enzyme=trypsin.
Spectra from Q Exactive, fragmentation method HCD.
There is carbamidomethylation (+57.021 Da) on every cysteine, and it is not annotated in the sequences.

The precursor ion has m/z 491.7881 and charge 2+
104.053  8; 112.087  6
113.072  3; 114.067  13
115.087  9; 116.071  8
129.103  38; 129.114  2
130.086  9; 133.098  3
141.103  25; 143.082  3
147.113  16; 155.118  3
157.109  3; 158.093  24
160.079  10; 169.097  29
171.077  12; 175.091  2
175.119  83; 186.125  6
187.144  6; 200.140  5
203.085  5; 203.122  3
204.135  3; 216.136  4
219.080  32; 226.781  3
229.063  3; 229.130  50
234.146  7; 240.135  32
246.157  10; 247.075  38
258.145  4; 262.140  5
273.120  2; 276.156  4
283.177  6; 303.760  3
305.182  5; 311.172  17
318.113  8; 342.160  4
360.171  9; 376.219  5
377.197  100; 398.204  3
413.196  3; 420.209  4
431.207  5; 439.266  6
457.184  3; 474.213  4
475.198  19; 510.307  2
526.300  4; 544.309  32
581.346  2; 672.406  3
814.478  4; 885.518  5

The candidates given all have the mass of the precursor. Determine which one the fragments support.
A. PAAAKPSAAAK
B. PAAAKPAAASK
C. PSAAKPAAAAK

Answer: B (PAAAKPAAASK).

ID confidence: 99%
What each peak is: 129.10 y1-H2O+, 240.14 b3+, 544.31 y6+, 169.10 b2+, 141.10 a2+, 311.17 b4+, 147.11 y1+, 130.09 y1-NH3+, 234.15 y2+, 439.27 b5+, 283.18 a4+, 376.22 y4+, 305.18 y3+, 885.52 y10+, 814.48 y9+, 526.30 y6-H2O+, 216.14 y2-H2O+, 672.41 y7+, 398.20 int. PAAAS